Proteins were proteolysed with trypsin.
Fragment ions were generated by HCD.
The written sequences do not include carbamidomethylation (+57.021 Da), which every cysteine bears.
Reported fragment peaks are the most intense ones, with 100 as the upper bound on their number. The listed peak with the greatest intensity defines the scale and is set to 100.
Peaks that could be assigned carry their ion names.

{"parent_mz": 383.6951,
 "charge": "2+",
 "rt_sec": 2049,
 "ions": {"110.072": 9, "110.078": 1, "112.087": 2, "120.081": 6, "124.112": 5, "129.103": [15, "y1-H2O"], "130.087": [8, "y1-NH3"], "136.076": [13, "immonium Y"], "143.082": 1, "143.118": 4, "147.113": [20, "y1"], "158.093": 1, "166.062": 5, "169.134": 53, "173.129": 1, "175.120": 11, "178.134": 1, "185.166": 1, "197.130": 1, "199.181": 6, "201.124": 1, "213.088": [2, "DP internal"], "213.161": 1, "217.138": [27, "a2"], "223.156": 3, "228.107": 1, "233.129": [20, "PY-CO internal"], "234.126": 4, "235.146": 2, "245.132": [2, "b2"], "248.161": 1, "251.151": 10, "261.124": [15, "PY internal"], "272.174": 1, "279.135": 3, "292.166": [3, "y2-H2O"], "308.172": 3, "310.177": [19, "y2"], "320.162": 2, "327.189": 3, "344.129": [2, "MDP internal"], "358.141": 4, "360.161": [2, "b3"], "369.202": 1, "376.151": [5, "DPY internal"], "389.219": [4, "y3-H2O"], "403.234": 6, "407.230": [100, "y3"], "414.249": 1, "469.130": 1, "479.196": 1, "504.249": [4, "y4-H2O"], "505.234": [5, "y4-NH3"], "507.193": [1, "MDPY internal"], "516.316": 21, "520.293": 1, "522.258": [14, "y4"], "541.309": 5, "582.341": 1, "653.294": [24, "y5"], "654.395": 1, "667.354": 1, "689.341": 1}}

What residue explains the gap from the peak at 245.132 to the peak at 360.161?
The gap comes to 115.029. The residue that fits is aspartate (D), residue mass 115.027.

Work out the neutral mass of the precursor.
765.376 Da, obtained as 2 × (m/z − 1.00728).

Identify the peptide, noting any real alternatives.
IMDPYK - 0.99